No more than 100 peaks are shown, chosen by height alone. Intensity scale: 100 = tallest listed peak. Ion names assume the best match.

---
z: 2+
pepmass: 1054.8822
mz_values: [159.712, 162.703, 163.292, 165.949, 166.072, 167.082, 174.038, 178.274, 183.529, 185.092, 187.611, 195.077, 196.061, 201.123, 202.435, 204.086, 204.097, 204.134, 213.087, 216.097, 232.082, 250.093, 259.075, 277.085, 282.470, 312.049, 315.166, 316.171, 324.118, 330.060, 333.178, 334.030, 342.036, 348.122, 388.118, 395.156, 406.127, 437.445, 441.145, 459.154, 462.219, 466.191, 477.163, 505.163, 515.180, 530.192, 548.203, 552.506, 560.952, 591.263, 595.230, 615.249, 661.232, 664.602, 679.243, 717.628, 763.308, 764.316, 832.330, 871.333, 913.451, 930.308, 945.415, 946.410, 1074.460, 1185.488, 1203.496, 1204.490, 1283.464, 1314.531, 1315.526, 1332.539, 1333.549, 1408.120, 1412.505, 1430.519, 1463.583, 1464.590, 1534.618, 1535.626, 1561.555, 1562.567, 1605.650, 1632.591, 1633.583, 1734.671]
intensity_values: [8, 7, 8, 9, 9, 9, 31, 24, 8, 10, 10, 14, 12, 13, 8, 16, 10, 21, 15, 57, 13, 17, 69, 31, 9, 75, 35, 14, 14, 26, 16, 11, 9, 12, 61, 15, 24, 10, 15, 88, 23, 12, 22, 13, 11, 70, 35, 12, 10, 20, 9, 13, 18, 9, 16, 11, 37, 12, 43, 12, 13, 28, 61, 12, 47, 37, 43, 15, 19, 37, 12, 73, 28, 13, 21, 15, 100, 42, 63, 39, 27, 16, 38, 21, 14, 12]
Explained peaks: y2 at 204.134 | b2-CH4SO at 213.087 | b2-H2O at 259.075 | b2 at 277.085 | y3-H2O at 315.166 | y3-H2O iso1 at 316.171 | y3 at 333.178 | int(M(+15.99)EA) at 348.122 | b3-H2O at 388.118 | b3 at 406.127 | b4-H2O at 459.154 | y4 at 462.219 | b4 at 477.163 | b5-H2O at 530.192 | b5 at 548.203 | y5 at 591.263 | b6-CH4SO at 615.249 | b6-H2O at 661.232 | b6 at 679.243 | y7 at 763.308 | y7 iso1 at 764.316 | y8-H3PO4 at 832.330 | y8 at 930.308 | y9-H3PO4 at 945.415 | y9-H3PO4 iso1 at 946.410 | y10-H3PO4 at 1074.460 | y11-H3PO4 at 1203.496 | y11-H3PO4 iso1 at 1204.490 | y11-H2O at 1283.464 | y12-H3PO4 at 1332.539 | y12-H3PO4 iso1 at 1333.549 | y12-H2O at 1412.505 | y12 at 1430.519 | y13-H3PO4 at 1463.583 | y13-H3PO4 iso1 at 1464.590 | y14-H3PO4 at 1534.618 | y14-H3PO4 iso1 at 1535.626 | y13 at 1561.555 | y13 iso1 at 1562.567 | y15-H3PO4 at 1605.650 | y14 at 1632.591 | y14 iso1 at 1633.583
Call: EM(+15.99)EAAMEEEIS(+79.97)GDEEEGK
Confidence: almost certain
Formula: C79H126N19O42PS2; Precursor error: +0.6 ppm; Matched intensity: 67%; Precursor neutral mass: 2107.750 Da; Order taken from the database: E1-M2, E7-I10, G12-D13, G17-K18

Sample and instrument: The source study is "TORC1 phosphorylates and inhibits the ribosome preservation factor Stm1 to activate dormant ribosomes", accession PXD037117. Species listed for the study: Saccharomyces cerevisiae and Homo sapiens. Cells lysed in guanidine HCl, reduced, alkylated with chloroacetamide, trypsin digested, C18 desalted, Fe(III)-IMAC phosphopeptide enrichment; EASY-nLC 1200 C18 nanoLC, Orbitrap Fusion Lumos DDA with HCD and Orbitrap MS2. Sample details: extract: phosphopeptides (Fe(III)-IMAC enrichment). Instrument: Orbitrap Fusion Lumos.